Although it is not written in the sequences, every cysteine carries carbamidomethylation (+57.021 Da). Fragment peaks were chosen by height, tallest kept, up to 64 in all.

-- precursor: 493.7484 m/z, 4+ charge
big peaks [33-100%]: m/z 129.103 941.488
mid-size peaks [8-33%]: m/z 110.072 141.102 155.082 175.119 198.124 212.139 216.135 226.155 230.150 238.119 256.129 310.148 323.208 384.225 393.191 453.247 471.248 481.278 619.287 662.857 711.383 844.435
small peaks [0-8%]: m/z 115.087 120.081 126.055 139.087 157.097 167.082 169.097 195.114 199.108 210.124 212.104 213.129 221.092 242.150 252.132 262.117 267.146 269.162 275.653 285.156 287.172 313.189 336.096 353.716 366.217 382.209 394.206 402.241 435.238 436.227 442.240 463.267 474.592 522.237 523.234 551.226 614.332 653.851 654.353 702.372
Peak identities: 175.119 = y1 +R, 393.191 = y3 +SM, 522.237 = y4 +E, 619.287 = y5 +P, 310.148 = y5 2+, 844.435 = y7 +PK, 941.488 = y8 +P, 471.248 = y8 2+, 614.332 = y11 2+ +GTK, 662.857 = y12 2+ +P, 442.240 = y12 3+, 711.383 = y13 2+ +P, 474.592 = y13 3+, 216.135 = b2 +SK, 551.226 = b5 +S[Phospho]PA, 653.851 = y12-H2O 2+, 702.372 = y13-H2O 2+, 198.124 = b2-H2O, 199.108 = b2-NH3, 285.156 = b3-H3PO4, 382.209 = b4-H3PO4, 453.247 = b5-H3PO4, 275.653 = b6-H3PO4 2+, 141.102 = internal PA-CO, 155.082 = internal PG, 169.097 = internal PA, 195.114 = internal PP, 212.139 = internal TK-H2O, 226.155 = internal KP, 230.150 = internal TK, 238.119 = internal PGT-H2O, 256.129 = internal PGT, 269.162 = internal GTK-H2O, 287.172 = internal GTK, 323.208 = internal KPP, 336.096 = internal S[Phospho]PA, 384.225 = internal PGTK, 481.278 = internal PPGTK, 654.353 = y12-H2O 2+ 13C
Assignment: SKS[Phospho]PAPPGTKPPKPESMR
Confidence: 0.95
Molecular formula: C82H139N24O28PS
Bond coverage: 10 of 17
From protein: Adenylyl cyclase-associated protein (NCU08008, Q7SAN3)
Organism: Neurospora crassa
Order not shown by the fragments: S1-K2, S3-A5, G8-K10, P12-K13, S16-M17

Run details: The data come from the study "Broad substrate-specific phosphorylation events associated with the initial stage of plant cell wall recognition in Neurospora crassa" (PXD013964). The biological source of the sample is Neurospora crassa. Experimental condition: strain: FGSC 2489; genotype: wild type; medium: Vogel's salts, pre-grown on 2% sucrose; treatment: D-glucose; dose: 2 mM; time: 2 minute; extract: IMAC phosphopeptide enrichment. Cleaved with trypsin. Run on Q Exactive.